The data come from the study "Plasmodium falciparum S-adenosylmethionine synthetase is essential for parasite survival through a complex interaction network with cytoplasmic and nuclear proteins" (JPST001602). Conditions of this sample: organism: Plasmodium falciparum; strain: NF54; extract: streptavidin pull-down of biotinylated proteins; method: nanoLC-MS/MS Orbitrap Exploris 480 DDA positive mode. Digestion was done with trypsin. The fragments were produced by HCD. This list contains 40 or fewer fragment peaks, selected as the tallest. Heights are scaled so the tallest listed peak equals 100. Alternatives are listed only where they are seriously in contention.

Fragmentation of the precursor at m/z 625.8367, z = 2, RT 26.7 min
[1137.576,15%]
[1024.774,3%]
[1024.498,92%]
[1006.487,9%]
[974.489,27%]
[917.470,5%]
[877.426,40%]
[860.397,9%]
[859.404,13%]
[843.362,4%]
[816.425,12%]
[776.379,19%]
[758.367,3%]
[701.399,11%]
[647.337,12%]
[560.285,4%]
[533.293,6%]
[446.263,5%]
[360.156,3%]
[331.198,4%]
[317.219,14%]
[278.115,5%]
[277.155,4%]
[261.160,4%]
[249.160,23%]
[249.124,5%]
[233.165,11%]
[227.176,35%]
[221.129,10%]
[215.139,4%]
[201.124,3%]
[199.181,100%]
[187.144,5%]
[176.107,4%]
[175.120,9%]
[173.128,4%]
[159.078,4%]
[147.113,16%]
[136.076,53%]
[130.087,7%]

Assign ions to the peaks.
147.11 -> y1 +K; 317.22 -> y3 +GL; 446.26 -> y4 +E; 533.29 -> y5 +S; 647.34 -> y6 +N; 776.38 -> y7 +E; 877.43 -> y8 +T; 1024.50 -> y9 +F; 1137.58 -> y10 +I; 227.18 -> b2 +II; 130.09 -> y1-17; 758.37 -> y7-18; 860.40 -> y8-17; 1006.49 -> y9-18; 560.29 -> y10-18^2; 199.18 -> a2; 221.13 -> internal-FT-28; 233.17 -> internal-IF-28; 249.12 -> internal-FT; 261.16 -> internal-IF

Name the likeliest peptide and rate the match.
IIFTENSEGLK
Confidence: 0.99

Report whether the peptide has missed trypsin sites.
None were missed.

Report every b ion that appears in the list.
b2.

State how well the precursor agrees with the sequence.
The m/z calculates to 625.8350, so the error is +2.7 ppm.

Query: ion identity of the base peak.
m/z 199.181 represents a2, namely the first 2 residues (II), charge 1+, minus CO.